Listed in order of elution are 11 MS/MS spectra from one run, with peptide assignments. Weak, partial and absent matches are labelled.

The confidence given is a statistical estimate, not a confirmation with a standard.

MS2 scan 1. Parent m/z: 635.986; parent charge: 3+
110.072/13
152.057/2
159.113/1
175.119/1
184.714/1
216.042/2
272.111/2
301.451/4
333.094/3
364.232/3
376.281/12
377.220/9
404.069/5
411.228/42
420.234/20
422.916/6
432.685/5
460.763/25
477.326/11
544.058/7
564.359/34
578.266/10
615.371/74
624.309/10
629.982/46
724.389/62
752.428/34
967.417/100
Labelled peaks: 376.281 -> y1; 477.326 -> y2; 564.359 -> y3; 724.389 -> y4; 967.417 -> y5; 615.371 -> b4; 752.428 -> b5; 420.234 -> b6²⁺; 411.228 -> b6-H2O²⁺; 460.763 -> b7-H2O²⁺; 629.982 -> precursor-NH3³⁺; 404.069 -> internal Y[+79.9663]C[+57.0215]; 110.072 -> immonium H; 216.042 -> immonium Y(ph)
Suggested sequence: [+229.1629]-AVTNHSVY[+79.9663]C[+57.0215]STK[+229.1629] with an M+1 precursor (medium) or [+229.1629]-AVTNHS[+79.9663]VYC[+57.0215]STK[+229.1629] with an M+1 precursor (very low)
Protein's organism: Homo sapiens; Measured neutral mass: 1904.936 Da (M+1 peak)

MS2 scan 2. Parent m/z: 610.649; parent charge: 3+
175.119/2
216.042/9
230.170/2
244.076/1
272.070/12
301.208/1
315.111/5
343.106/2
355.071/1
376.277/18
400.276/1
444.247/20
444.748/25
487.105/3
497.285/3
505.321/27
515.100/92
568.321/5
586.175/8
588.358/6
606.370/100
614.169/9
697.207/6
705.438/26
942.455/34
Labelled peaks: 175.119 -> y1; 497.285 -> y5; 568.321 -> y6; 444.247 -> y8²⁺; 301.208 -> b1; 400.276 -> b2; 942.455 -> b6; 216.042 -> immonium Y(ph); 230.170 -> intact tag; 444.748 -> y8²⁺ isotope
Suggested sequence: [+229.1629]-AVLY[+79.9663]ADYRAPGPAR with an M+1 precursor (fairly high)
Bond coverage: 6 of 13; Protein's organism: Homo sapiens; Measured neutral mass: 1828.925 Da (M+1 peak)

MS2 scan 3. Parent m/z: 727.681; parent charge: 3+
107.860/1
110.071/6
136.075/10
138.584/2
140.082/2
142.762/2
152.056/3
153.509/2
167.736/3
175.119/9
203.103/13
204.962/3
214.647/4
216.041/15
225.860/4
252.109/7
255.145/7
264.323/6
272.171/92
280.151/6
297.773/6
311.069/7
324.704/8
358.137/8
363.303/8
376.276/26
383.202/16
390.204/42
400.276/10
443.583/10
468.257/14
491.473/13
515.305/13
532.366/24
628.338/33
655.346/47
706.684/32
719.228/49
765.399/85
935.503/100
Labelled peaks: 175.119 -> y1; 272.171 -> y2; 628.338 -> y5; 765.399 -> y6; 383.202 -> y6²⁺; 935.503 -> y8; 468.257 -> y8²⁺; 390.204 -> b1; 655.346 -> b4; 255.145 -> y2-NH3; 252.109 -> internal HN; 110.071 -> immonium H; 136.075 -> immonium Y; 216.041 -> immonium Y(ph)
Suggested sequence: [+229.1629]-C[+57.0215]PPAY[+79.9663]TM[+15.9949]VGLHNLEPR with an M+1 precursor (medium) or [+229.1629]-C[+57.0215]PPAYT[+79.9663]M[+15.9949]VGLHNLEPR with an M+1 precursor (very low)
Protein's organism: Homo sapiens; Measured neutral mass: 2180.021 Da (M+1 peak)

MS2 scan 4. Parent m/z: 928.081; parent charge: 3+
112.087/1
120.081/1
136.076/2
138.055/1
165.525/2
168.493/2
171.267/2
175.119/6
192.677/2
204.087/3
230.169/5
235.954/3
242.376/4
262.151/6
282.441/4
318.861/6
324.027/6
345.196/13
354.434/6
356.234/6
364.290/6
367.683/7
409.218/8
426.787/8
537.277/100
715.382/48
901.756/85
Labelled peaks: 175.119 -> y1; 262.151 -> y2; 409.218 -> y3; 537.277 -> y4; 345.196 -> b1; 715.382 -> b4; 112.087 -> immonium R-NH3; 120.081 -> immonium F; 136.076 -> immonium Y; 230.169 -> intact tag
Suggested sequence: [+229.1629]-DLEQPTYRY[+79.9663]ESSSYTDQFSR with an M+1 precursor (very low) or [+229.1629]-DLEQPTYRYESSSY[+79.9663]TDQFSR with an M+1 precursor (very low) or [+229.1629]-DLEQPTY[+79.9663]RYESSSYTDQFSR with an M+1 precursor (very low) or [+229.1629]-DLEQPTYRYES[+79.9663]SSYTDQFSR with an M+1 precursor (very low)
Measured neutral mass: 2781.221 Da (M+1 peak)

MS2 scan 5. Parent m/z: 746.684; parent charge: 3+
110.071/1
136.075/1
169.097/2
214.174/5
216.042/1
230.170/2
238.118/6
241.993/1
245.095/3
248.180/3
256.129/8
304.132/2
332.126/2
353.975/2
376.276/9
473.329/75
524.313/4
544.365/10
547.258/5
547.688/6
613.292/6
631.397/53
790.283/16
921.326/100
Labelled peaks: 376.276 -> y1; 473.329 -> y2; 544.365 -> y3; 631.397 -> y4; 547.258 -> b3; 790.283 -> b4; 921.326 -> b5; 169.097 -> internal PA; 238.118 -> internal SPA-H2O; 245.095 -> internal PM[+15.9949]; 256.129 -> internal SPA; 332.126 -> internal PM[+15.9949]S; 136.075 -> immonium Y; 216.042 -> immonium Y(ph); 230.170 -> intact tag
Suggested sequence: [+229.1629]-SDDY[+79.9663]MPM[+15.9949]SPASVSAPK[+229.1629] with an M+1 precursor (fairly high)
Bond coverage: 7 of 15; Protein's organism: Homo sapiens; Measured neutral mass: 2237.030 Da (M+1 peak)

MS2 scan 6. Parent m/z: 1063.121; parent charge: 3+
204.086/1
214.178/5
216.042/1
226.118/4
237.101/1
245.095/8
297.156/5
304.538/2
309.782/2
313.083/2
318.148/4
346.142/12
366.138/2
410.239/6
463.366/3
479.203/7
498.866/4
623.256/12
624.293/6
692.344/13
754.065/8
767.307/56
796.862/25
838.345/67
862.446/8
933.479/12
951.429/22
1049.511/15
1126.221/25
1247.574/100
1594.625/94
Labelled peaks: 479.203 -> y4; 623.256 -> y6; 767.307 -> y8; 838.345 -> y9; 951.429 -> y10; 1247.574 -> y14; 624.293 -> y14²⁺; 796.862 -> y17²⁺; 692.344 -> b5; 862.446 -> b7; 933.479 -> b8; 1594.625 -> b13; 226.118 -> internal PGA; 245.095 -> internal PM[+15.9949]; 297.156 -> internal PGAA; 346.142 -> internal PM[+15.9949]T; 410.239 -> internal PGAAL; 216.042 -> immonium Y(ph)
Suggested sequence: [+229.1629]-SSSSNLGADDGY[+79.9663]MPM[+15.9949]TPGAALAGSGSGSC[+57.0215]R with an M+1 precursor (fairly high)
Bond coverage: 10 of 29; Protein's organism: Homo sapiens; Measured neutral mass: 3186.341 Da (M+1 peak)

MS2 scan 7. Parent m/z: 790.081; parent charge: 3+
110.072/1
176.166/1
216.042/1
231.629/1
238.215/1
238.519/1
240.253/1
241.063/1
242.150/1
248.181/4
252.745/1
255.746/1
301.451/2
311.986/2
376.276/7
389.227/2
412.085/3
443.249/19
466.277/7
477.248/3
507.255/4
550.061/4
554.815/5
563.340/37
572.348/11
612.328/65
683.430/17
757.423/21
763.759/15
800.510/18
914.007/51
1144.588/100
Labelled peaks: 376.276 -> y1; 1144.588 -> y7; 914.007 -> y11²⁺; 554.815 -> b6²⁺; 612.328 -> b7²⁺; 443.249 -> b3-H3PO4; 563.340 -> b7-H3PO4²⁺; 683.430 -> internal PK[+229.1629]LD; 216.042 -> immonium Y(ph)
Suggested sequence: [+229.1629]-SGS[+79.9663]PK[+229.1629]LDPSEVY[+79.9663]LK[+229.1629] with an M+1 precursor (very low) or [+229.1629]-S[+79.9663]GSPK[+229.1629]LDPSEVY[+79.9663]LK[+229.1629] with an M+1 precursor (very low)
Measured neutral mass: 2367.221 Da (M+1 peak)

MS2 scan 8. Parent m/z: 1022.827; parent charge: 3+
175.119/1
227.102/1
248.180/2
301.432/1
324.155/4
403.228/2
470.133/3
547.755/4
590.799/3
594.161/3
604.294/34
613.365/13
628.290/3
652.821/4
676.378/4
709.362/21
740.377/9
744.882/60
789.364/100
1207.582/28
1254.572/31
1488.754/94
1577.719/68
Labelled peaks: 175.119 -> y1; 403.228 -> y3; 613.365 -> y5; 1254.572 -> y10; 1577.719 -> y13; 789.364 -> y13²⁺; 547.755 -> b7²⁺; 1207.582 -> b8; 604.294 -> b8²⁺; 652.821 -> b9²⁺; 709.362 -> b10²⁺; 1488.754 -> b11; 744.882 -> b11²⁺; 227.102 -> internal PE; 324.155 -> internal PPE; 470.133 -> internal PEY[+79.9663]
Suggested sequence: [+229.1629]-AGRHEY[+79.9663]ALPLAPPEPEY[+79.9663]ATPIVER with an M+1 precursor (medium) or [+229.1629]-AGRHEY[+79.9663]ALPLAPPEPEYAT[+79.9663]PIVER with an M+1 precursor (very low)
Protein's organism: Homo sapiens; Measured neutral mass: 3065.459 Da (M+1 peak)

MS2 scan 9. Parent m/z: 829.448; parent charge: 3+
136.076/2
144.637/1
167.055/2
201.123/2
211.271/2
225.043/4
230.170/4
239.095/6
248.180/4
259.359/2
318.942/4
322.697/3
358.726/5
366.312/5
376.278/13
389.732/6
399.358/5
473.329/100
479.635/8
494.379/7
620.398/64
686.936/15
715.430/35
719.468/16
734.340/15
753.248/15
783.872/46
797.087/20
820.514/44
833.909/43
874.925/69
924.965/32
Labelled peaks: 376.278 -> y1; 473.329 -> y2; 620.398 -> y3; 719.468 -> y4; 820.514 -> y5; 715.430 -> b4; 734.340 -> b10²⁺; 783.872 -> b11²⁺; 874.925 -> b13-H2O²⁺; 201.123 -> internal VT; 753.248 -> internal PPEGY[+79.9663]E; 136.076 -> immonium Y; 230.170 -> intact tag
Suggested sequence: [+229.1629]-ERVTPPEGY[+79.9663]EVVTVFPK[+229.1629] with an M+1 precursor (fairly high)
Bond coverage: 8 of 16; Protein's organism: Homo sapiens; Measured neutral mass: 2485.322 Da (M+1 peak)

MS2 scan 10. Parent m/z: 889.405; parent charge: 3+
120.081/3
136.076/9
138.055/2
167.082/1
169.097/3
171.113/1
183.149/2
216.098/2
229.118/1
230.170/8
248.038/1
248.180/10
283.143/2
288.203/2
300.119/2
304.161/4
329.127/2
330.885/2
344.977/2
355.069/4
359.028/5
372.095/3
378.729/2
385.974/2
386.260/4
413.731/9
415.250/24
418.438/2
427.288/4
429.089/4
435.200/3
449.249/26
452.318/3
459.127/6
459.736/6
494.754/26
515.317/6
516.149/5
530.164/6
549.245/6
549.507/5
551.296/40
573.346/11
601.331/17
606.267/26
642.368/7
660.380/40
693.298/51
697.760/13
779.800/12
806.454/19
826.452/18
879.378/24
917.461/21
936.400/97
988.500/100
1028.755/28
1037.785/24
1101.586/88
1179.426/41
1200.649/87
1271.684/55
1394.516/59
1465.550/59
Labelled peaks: 304.161 -> y2; 435.200 -> y3; 549.245 -> y4; 606.267 -> y5; 693.298 -> y6; 879.378 -> y7; 936.400 -> y8; 1179.426 -> y9; 1394.516 -> y11; 697.760 -> y11²⁺; 1465.550 -> y12; 573.346 -> b3; 660.380 -> b4; 917.461 -> b6; 988.500 -> b7; 1101.586 -> b8; 1200.649 -> b9; 1271.684 -> b10; 642.368 -> b4-H2O; 171.113 -> internal VA; 216.098 -> internal SQ; 329.127 -> internal PC[+57.0215]A; 372.095 -> internal QY[+79.9663]; 459.127 -> internal SQY[+79.9663]; 516.149 -> internal SQY[+79.9663]G; 530.164 -> internal ASQY[+79.9663]; 136.076 -> immonium Y; 230.170 -> intact tag
Suggested sequence: [+229.1629]-LTESPC[+57.0215]ALVASQY[+79.9663]GWSGNMER with an M+1 precursor (high)
Bond coverage: 15 of 20; Protein's organism: Homo sapiens; Measured neutral mass: 2665.193 Da (M+1 peak)

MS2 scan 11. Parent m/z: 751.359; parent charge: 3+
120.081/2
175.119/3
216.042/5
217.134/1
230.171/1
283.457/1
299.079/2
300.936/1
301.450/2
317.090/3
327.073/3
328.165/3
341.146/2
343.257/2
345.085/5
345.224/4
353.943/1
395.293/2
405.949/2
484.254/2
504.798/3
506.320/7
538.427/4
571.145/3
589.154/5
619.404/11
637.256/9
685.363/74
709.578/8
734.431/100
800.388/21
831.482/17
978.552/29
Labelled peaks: 175.119 -> y1; 345.224 -> y3; 685.363 -> y6; 800.388 -> y7; 637.256 -> y10²⁺; 343.257 -> b1; 506.320 -> b2; 619.404 -> b3; 734.431 -> b4; 831.482 -> b5; 978.552 -> b6; 317.090 -> internal TY[+79.9663]-CO; 327.073 -> internal TY[+79.9663]-H2O; 341.146 -> internal PNE; 345.085 -> internal TY[+79.9663]; 589.154 -> internal TY[+79.9663]ED; 120.081 -> immonium F; 216.042 -> immonium Y(ph); 230.171 -> intact tag
Suggested sequence: [+229.1629]-IYIDPFTY[+79.9663]EDPNEAVR with an M+1 precursor (fairly high)
Bond coverage: 10 of 15; Measured neutral mass: 2251.055 Da (M+1 peak)

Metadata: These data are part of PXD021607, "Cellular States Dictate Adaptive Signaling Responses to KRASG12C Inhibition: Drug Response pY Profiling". Taxonomy: Homo sapiens. Sample conditions: material: KRAS G12C lung cancer cell lines; genotype: KRAS G12C; extract: phosphotyrosine peptide enrichment (anti-pY-1000 and IMAC). The proteins had been digested by trypsin. Run on Q Exactive.